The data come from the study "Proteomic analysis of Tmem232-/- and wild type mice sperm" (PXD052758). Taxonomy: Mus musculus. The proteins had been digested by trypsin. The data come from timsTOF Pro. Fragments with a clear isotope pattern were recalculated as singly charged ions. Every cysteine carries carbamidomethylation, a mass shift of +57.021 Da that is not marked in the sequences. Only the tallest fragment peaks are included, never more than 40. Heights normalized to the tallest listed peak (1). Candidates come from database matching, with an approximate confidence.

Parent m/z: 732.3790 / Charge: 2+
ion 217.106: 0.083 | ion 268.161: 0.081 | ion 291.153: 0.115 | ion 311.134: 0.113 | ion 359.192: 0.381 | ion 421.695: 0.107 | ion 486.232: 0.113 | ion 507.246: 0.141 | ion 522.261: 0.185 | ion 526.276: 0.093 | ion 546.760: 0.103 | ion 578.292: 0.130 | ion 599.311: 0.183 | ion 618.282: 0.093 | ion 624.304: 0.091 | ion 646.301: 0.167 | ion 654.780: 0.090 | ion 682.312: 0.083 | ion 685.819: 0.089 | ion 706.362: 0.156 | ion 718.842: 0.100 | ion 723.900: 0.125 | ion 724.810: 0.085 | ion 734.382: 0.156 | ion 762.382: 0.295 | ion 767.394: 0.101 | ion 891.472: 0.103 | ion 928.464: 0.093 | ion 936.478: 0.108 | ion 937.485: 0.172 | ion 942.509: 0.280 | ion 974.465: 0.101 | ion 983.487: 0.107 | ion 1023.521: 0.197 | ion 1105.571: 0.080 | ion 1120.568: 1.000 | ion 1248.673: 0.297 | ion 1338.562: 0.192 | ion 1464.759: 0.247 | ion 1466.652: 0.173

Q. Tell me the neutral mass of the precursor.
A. (m/z − 1.00728) × 2 = 1462.743 Da.

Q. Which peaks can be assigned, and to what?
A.
y3: 359.192
y4: 522.261
y8: 936.478
b9: 942.509
y9: 1023.521
b10: 1105.571
y10: 1120.568
y11: 1248.673

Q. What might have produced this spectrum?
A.
* SQKPSPFGIYPDK, 0.99

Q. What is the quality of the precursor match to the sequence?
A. The mass error is -1.5 ppm, as the calculated m/z is 732.3801.

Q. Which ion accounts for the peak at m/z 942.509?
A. That peak, m/z 942.509, is b9: the first 9 residues (SQKPSPFGI), charge 1+.

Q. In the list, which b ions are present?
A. b9 and b10.